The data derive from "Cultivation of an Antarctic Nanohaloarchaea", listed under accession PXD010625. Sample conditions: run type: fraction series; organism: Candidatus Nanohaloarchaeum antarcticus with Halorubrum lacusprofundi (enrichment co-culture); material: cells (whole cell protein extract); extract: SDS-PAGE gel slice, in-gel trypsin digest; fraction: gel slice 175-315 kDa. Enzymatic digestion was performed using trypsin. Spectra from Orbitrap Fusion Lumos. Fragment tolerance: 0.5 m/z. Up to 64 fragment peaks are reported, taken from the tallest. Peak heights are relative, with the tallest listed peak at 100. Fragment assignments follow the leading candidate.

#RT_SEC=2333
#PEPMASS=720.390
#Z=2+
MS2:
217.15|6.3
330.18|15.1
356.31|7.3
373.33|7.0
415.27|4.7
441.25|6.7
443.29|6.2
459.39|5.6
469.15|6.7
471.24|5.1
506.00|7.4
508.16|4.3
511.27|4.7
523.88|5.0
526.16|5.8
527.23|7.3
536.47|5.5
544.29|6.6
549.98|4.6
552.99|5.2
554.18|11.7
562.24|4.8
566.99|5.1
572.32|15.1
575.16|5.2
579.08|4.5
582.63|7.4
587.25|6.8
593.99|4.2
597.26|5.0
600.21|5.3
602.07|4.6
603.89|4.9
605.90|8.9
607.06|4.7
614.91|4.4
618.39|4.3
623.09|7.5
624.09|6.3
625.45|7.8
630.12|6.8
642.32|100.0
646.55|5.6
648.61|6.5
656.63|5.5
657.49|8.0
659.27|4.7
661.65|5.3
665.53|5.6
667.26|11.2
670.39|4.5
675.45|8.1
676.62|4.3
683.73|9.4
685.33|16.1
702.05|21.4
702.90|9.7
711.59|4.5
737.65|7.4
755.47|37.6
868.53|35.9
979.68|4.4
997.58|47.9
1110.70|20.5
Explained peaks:
* 373.33 = y3
* 642.32 = y6
* 755.47 = y7
* 868.53 = y8
* 997.58 = y9
* 1110.70 = y10
* 217.15 = b2
* 330.18 = b3
* 443.29 = b4
* 572.32 = b5
* 685.33 = b6
* 356.31 = y3-NH3
* 471.24 = y4-NH3
* 527.23 = y5-H2O
* 554.18 = b5-H2O
* 667.26 = b6-H2O
* 415.27 = a4
* 544.29 = a5
* 657.49 = a6
Sequence: TDLLELLPGDTPR (99%)
Elemental formula: C63H106N16O22 | Calculated mass: 1438.7668 Da | Intensity explained: 57% | Bond coverage: 7 of 12 | Order not shown by the fragments: T1-D2, P8-D10, T11-R13